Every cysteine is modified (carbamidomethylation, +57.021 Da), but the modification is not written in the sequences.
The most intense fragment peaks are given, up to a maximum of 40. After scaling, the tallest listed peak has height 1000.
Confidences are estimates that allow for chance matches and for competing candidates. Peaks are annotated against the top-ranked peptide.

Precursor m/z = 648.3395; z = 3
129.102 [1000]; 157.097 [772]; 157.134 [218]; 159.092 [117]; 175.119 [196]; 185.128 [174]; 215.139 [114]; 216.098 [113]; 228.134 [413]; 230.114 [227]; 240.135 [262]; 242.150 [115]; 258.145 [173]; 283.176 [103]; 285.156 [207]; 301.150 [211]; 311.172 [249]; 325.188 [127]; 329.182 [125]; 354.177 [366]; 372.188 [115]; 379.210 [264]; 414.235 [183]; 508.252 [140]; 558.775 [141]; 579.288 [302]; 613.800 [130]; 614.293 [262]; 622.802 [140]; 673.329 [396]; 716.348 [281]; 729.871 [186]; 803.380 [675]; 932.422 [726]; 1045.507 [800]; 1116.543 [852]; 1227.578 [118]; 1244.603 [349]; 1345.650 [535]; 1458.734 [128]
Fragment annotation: y1 +R = 175.119; y3 +GF = 379.210; y4 +E = 508.252; y5 +A = 579.288; y6 +H = 716.348; y7 +S = 803.380; y8 +E = 932.422; y9 +L = 1045.507; y10 +A = 1116.543; y10 2+ = 558.775; y11 +Q = 1244.603; y11 2+ = 622.802; y12 +T = 1345.650; y12 2+ = 673.329; y13 +L = 1458.734; y13 2+ = 729.871; b1 +[+43.0058]-L = 157.097; b2 +A = 228.134; b3 +G = 285.156; b4 +S = 372.188; y11-NH3 = 1227.578; y11-H2O 2+ = 613.800; y11-NH3 2+ = 614.293; b4-H2O = 354.177; a1 = 129.102; internal AL-CO = 157.134; internal AL = 185.128; internal LT = 215.139; internal AGS = 216.098; internal TQ = 230.114; internal GSL-H2O = 240.135; internal GSL = 258.145; internal TQA = 301.150; internal AGSL = 329.182; internal LTQA = 414.235
Top candidate: [+43.0058]-LAGSLLTQALESHAEGFR
How sure: 0.99
Formula: C84H135N25O28 | Error: +3.0 ppm | Matched intensity: 94% | Protein: Mannosyl-oligosaccharide glucosidase (MOGS, Q13724) | Position in protein: 352-369 | Species: Homo sapiens | Neutral mass: 1941.997 Da | Stretches of unproven order: G16-F17

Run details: Biological source: Homo sapiens. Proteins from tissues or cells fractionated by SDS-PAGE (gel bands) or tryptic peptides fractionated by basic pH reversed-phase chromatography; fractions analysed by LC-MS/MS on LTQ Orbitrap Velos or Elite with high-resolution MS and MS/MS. Experimental condition: clinical group: histologically normal; time: adult; material: CD4+ T cells; extract: basic reversed-phase peptide fractionation; method: basic reversed-phase fractionation, LTQ Orbitrap Elite; fraction: 01. Digest: trypsin. Ions fragmented via HCD.